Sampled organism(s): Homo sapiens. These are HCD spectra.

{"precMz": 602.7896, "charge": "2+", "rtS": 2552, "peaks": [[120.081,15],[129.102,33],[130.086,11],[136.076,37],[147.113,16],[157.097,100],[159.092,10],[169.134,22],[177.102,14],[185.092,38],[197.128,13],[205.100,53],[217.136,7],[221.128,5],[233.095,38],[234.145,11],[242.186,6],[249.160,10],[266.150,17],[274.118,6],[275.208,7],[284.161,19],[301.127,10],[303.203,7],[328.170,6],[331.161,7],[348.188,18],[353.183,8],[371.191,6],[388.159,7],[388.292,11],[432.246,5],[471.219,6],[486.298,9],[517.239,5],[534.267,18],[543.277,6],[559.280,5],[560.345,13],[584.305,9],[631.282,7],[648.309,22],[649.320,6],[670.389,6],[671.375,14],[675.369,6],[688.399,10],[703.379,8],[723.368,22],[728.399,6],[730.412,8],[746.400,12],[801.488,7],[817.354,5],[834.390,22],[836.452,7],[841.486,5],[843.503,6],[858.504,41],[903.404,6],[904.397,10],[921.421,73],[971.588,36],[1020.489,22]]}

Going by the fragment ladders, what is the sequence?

With a charge of 2+, the precursor at m/z 602.7896 amounts to 1203.565 Da as a neutral molecule.

y series (read from the C-terminus; start 19.018, water plus a proton):
y1 147.113: +128.095 = K
y2 234.145: +87.032 = S
y3 348.188: +114.043 = N
y4 534.267: +186.079 = W
y5 648.309: +114.042 = N
y6 834.390: +186.081 = W
y7 921.421: +87.031 = S
y8 1020.489: +99.068 = V
From: last y ion; to: whole peptide (MH+); difference: 184.08 = a mass that would fit P + S

The b series is read from the N-terminus and starts from a proton (1.007):
b2 185.092: +184.085 = a mass that would fit P + S
b3 284.161: +99.069 = V
b4 371.191: +87.030 = S

Partial sequence: [184.085]VSWNWNSK.

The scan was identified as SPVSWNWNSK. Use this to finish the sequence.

184.085 Da is SP, whose residues add up to 184.085.
The peptide's calculated mass is 1203.567 Da.

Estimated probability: 99%
Labelled peaks: 129.102 (y1-H2O) | 130.086 (y1-NH3) | 147.113 (y1) | 157.097 (a2) | 159.092 (immonium W) | 169.134 (internal PV-CO) | 185.092 (b2) | 197.128 (internal PV) | 234.145 (y2) | 266.150 (b3-H2O) | 274.118 (internal SW) | 284.161 (b3) | 301.127 (internal WN) | 331.161 (y3-NH3) | 348.188 (y3) | 353.183 (b4-H2O) | 371.191 (b4) | 388.159 (internal SWN) | 517.239 (y4-NH3) | 534.267 (y4) | 559.280 (y9++) | 631.282 (y5-NH3) | 648.309 (y5) | 834.390 (y6) | 903.404 (y7-H2O) | 904.397 (y7-NH3) | 921.421 (y7) | 1020.489 (y8)